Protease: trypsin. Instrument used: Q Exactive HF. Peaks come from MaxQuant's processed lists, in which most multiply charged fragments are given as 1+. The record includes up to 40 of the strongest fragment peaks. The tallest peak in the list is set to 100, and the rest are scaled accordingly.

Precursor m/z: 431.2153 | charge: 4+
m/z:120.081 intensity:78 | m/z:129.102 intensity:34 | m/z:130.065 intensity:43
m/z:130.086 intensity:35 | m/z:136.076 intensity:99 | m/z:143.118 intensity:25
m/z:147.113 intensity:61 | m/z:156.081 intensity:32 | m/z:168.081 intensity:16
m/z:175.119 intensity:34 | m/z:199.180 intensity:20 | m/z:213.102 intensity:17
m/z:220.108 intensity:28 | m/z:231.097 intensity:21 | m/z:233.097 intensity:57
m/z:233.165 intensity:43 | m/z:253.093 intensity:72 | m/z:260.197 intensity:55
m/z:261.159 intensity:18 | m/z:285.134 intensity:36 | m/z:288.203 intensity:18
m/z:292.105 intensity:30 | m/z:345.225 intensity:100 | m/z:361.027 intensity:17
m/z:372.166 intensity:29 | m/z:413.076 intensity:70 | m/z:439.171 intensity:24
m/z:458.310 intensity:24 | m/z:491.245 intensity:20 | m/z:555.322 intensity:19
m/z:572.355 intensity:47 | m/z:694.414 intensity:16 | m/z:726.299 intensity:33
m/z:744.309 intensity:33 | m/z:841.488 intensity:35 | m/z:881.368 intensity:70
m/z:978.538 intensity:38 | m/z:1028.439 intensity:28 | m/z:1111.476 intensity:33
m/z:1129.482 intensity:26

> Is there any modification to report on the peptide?
Negative.

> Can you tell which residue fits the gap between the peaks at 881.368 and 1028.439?
The separation is 147.071, consistent with phenylalanine (F) at residue mass 147.068.

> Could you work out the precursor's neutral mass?
It comes to 1720.832 Da, via (m/z − 1.00728) × 4.

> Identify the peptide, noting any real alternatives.
HDWASFHFTYGLIK, confident, 99%

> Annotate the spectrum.
120.081 [immonium F] | 129.102 [y(1)-H2O+] | 130.086 [y(1)-NH3+] | 136.076 [immonium Y] | 147.113 [y(1)+] | 253.093 [b(2)+] | 260.197 [y(2)+] | 285.134 [internal FH] | 372.166 [internal SFH] | 439.171 [b(3)+] | 694.414 [y(6)+] | 726.299 [b(6)-H2O+] | 744.309 [b(6)+] | 841.488 [y(7)+] | 881.368 [b(7)+] | 978.538 [y(8)+] | 1028.439 [b(8)+] | 1111.476 [b(9)-H2O+] | 1129.482 [b(9)+]

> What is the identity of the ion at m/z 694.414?
Assignment for m/z 694.414: y(6)+, i.e. the last 6 residues (TYGLIK), charge 1+.

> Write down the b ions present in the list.
b2, b3, b6, b7, b8 and b9.

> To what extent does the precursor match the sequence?
With a calculated m/z of 431.2163, the error comes to -2.4 ppm.